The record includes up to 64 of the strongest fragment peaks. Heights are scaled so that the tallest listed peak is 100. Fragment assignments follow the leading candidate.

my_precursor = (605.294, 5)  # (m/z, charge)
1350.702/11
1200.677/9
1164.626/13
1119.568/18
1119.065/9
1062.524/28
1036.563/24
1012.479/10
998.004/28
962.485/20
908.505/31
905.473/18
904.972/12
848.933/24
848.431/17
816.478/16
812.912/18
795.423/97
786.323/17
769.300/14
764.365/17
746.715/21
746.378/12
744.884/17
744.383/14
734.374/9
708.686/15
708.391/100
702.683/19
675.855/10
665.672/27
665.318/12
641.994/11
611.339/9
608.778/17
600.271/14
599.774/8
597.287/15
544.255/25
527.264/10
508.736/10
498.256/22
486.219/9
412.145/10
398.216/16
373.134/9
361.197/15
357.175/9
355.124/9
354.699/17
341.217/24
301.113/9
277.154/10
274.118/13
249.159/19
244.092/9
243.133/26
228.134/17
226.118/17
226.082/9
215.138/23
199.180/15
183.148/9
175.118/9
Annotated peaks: y1 +R (175.118) | y2 +W (361.197) | y3 +H (498.256) | y4 +L (611.339) | y5 +P (708.391) | y5++ (354.699) | y6 +S (795.423) | y6++ (398.216) | y7 +I (908.505) | y8 +Q (1036.563) | y9 +Q (1164.626) | y10 +W (1350.702) | y10++ (675.855) | y11++ +H (744.383) | y12++ +H (812.912) | y13++ +A (848.431) | y14++ +I (904.972) | y15++ +D (962.485) | y15+++ (641.994) | y16++ +A (998.004) | y16+++ (665.672) | y17++ +E (1062.524) | y17+++ (708.686) | y18++ +L (1119.065) | y18+++ (746.378) | b2 +IN (228.134) | b3 +E (357.175) | b4 +E (486.219) | b7 +NGE (786.323) | b7-NH3 (769.300) | int EL-CO (215.138) | int NE-H2O (226.082) | int EL (243.133) | int NE (244.092) | int ENG (301.113) | int NEE-H2O (355.124) | int NEE (373.134) | y11++ isotope (744.884) | y18+++ isotope (746.715) | y13++ isotope (848.933) | y14++ isotope (905.473) | y18++ isotope (1119.568)
Top hit: INEENGELEADIAHHWQQISPLHWR - 70% or INEENGELEADIAHHWQQLSPLHWR - 25%
The I/L forms fit the peaks equally well.
Neutral mass: 3021.434 Da

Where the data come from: The digestion used trypsin. Instrument = Orbitrap Fusion Lumos; fragmentation = HCD.